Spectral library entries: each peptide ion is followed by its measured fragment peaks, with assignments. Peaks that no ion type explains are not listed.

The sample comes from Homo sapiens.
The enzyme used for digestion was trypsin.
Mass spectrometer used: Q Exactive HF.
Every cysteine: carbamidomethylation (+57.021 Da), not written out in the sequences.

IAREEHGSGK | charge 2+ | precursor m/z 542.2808
110.071 ... 42 Imm-H
129.103 ... 100 y1-H2O
130.086 ... 37 y1-NH3
147.112 ... 49 y1
186.124 ... 17 y2-H2O
204.134 ... 47 y2
291.166 ... 39 y3
330.178 ... 11 y4-H2O
341.230 ... 9 b3
348.187 ... 67 y4
368.690 ... 43 b6++
397.199 ... 44 b7++
431.711 ... 12 b8-H2O++
440.715 ... 36 b8++
460.223 ... 21 b9-H2O++
469.226 ... 36 b9++
485.245 ... 17 y5
533.274 ... 65 precursor-H2O++
599.312 ... 68 b5
708.377 ... 16 a6
736.367 ... 58 b6
793.387 ... 15 b7
852.430 ... 14 a8
880.430 ... 12 b8
ID confidence: high, 99%

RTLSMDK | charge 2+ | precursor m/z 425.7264
104.053 ... 26 Imm-M
112.088 ... 5 Imm-R-NH3
129.103 ... 100 y1-H2O
130.087 ... 88 y1-NH3
147.113 ... 78 y1
197.128 ... 6 internal-TL-H2O
215.138 ... 6 internal-TL
244.131 ... 5 y2-H2O
245.112 ... 4 y2-NH3
262.141 ... 31 y2
371.240 ... 15 b3
416.718 ... 5 precursor-H2O++
430.276 ... 6 a4
440.262 ... 18 b4-H2O
458.275 ... 54 b4
561.315 ... 66 a5
589.317 ... 34 b5
687.316 ... 9 b6-NH3
704.339 ... 87 b6
ID confidence: fairly high, 90%

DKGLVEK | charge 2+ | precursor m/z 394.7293
102.055 ... 4 Imm-E
129.102 ... 100 y1-H2O
130.087 ... 24 y1-NH3
143.117 ... 1 internal-GL-CO
147.113 ... 30 y1
171.112 ... 7 internal-GL
199.109 ... 3 b4-NH3++
226.119 ... 15 b2-H2O
227.102 ... 4 b2-NH3
229.117 ... 6 internal-VE
244.129 ... 5 b2
258.145 ... 22 y2-H2O
270.182 ... 10 internal-GLV
276.155 ... 21 y2
301.149 ... 3 b3
328.702 ... 11 y6-NH3++
337.216 ... 9 y6++
375.224 ... 12 y3
385.723 ... 3 precursor-H2O++
398.276 ... 1 internal-KGLV
399.223 ... 2 internal-GLVE
414.235 ... 5 b4
485.307 ... 1 a5
488.305 ... 2 y4
513.306 ... 2 b5
527.318 ... 2 y5-H2O
545.330 ... 51 y5
673.424 ... 1 y6
ID confidence: high, 99%

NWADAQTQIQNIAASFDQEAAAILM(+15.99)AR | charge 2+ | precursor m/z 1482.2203
175.118 ... 85 y1
230.113 ... 21 internal-QT
246.154 ... 41 y2
273.133 ... 29 a2
301.128 ... 80 b2
372.165 ... 34 b3
393.189 ... 28 y3
442.275 ... 31 y4-CH4SO
487.199 ... 24 b4
506.274 ... 100 y4
558.235 ... 34 b5
619.359 ... 37 y5
686.288 ... 43 b6
690.392 ... 45 y6
769.315 ... 26 b7-H2O
787.333 ... 24 b7
1010.460 ... 27 b9-H2O
1025.576 ... 30 y10-CH4SO
1374.689 ... 46 y13-CH4SO
1438.714 ... 32 y13
1509.711 ... 49 y14
1580.766 ... 46 y15
ID confidence: high, 99%